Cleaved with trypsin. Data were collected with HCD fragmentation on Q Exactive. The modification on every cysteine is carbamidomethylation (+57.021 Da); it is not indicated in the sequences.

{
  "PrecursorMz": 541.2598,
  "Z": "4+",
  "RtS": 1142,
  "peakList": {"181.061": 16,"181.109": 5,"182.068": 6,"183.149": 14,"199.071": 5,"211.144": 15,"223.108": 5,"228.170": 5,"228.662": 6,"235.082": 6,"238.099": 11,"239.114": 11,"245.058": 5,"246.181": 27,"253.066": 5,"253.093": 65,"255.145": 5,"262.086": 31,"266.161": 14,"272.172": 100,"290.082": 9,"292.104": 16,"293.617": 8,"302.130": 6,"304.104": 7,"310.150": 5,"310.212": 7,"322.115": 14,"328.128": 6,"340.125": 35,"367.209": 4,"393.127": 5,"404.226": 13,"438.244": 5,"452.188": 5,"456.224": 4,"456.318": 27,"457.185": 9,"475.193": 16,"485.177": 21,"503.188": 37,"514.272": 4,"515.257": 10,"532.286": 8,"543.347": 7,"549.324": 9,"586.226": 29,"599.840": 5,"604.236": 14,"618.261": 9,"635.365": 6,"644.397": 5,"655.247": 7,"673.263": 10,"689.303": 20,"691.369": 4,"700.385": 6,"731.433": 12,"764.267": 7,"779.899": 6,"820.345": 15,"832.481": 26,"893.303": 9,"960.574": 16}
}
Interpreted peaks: 246.181 = y2; 456.318 = y4; 228.662 = y4++; 543.347 = y5; 644.397 = y6; 731.433 = y7; 832.481 = y8; 960.574 = y9; 549.324 = y10++; 599.840 = y11++; 635.365 = y12++; 779.899 = y14++; 253.093 = b2; 340.125 = b3; 503.188 = b4; 604.236 = b5; 764.267 = b6; 893.303 = b7; 228.170 = y2-H2O; 691.369 = y13-NH3++; 235.082 = b2-H2O; 322.115 = b3-H2O; 485.177 = b4-H2O; 586.226 = b5-H2O; 293.617 = b5-H2O++; 475.193 = a4; 183.149 = internal-PI-CO; 211.144 = internal-PI; 239.114 = internal-TH; 262.086 = internal-TC; 266.161 = internal-HK; 290.082 = internal-CE; 310.150 = internal-ATH; 310.212 = internal-PIV; 367.209 = internal-THK; 438.244 = internal-ATHK
Call: HN[Deamidated]SYTCEATHKTSTSPIVK
Probability: 98%
Could also be: nothing close
Modified residues: deamidation on N2
Chemical formula: C91H144N26O33S
Theoretical neutral mass: 2161.0110 Da
Residues the ladder does not order: H1-N2, P16-I17, V18-K19